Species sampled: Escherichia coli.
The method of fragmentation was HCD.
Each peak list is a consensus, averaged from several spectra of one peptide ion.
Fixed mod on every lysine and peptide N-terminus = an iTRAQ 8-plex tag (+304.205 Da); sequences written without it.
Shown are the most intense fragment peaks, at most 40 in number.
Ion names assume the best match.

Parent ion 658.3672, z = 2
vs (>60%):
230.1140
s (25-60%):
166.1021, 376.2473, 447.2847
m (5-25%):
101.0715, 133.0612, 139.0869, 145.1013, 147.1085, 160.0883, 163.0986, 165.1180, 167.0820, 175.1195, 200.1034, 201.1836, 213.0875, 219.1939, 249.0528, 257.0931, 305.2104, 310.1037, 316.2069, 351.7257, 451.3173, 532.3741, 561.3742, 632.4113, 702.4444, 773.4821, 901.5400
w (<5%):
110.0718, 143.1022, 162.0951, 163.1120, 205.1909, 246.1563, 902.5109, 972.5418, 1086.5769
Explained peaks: 133.0612 [y1 +N] | 230.1140 [y2 +P] | 376.2473 [b1 +A] | 447.2847 [b2 +A] | 702.4444 [b5 +IAA] | 773.4821 [b6 +A] | 901.5400 [b7 +Q] | 213.0875 [y2-NH3] | 532.3741 [a3] | 200.1034 [AQ internal] | 101.0715 [immonium Q] | 305.2104 [intact tag]
Match: AAIAAAQANPN [0.99]
Modifications: only the fixed ones
Residues the ladder does not order: I3-A5, A8-N9